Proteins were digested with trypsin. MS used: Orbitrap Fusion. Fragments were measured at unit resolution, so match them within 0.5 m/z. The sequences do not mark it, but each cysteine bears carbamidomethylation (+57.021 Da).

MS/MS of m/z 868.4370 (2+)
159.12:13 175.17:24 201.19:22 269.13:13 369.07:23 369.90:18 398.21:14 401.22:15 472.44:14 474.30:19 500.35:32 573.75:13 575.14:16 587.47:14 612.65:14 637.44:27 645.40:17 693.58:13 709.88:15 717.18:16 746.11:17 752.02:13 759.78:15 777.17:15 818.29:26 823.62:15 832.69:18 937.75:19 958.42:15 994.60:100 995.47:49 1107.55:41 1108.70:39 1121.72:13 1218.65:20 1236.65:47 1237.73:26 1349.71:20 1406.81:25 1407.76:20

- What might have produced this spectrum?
  EAEGLEIGNSVYWIR, 0.99

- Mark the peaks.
  159.12 = imm. W | 175.17 = y1 | 201.19 = b2 | 369.07 = b4-H2O | 474.30 = y3 | 500.35 = b5 | 637.44 = y4 | 823.62 = y6 | 937.75 = y7 | 994.60 = y8 | 995.47 = y8+i | 1107.55 = y9 | 1218.65 = y10-H2O | 1236.65 = y10 | 1237.73 = y10+i | 1349.71 = y11 | 1406.81 = y12 | 1407.76 = y12+i

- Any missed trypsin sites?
  No, none.

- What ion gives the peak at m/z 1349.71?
  m/z 1349.71, ion y11, the last 11 residues (LEIGNSVYWIR), charge 1+.

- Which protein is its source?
  mRNA cap guanine-N(7) methyltransferase 1 (At3g20650, Q9LHQ7), residues 218 to 232 (shared; other genes: 1).

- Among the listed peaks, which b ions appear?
  b2 and b5.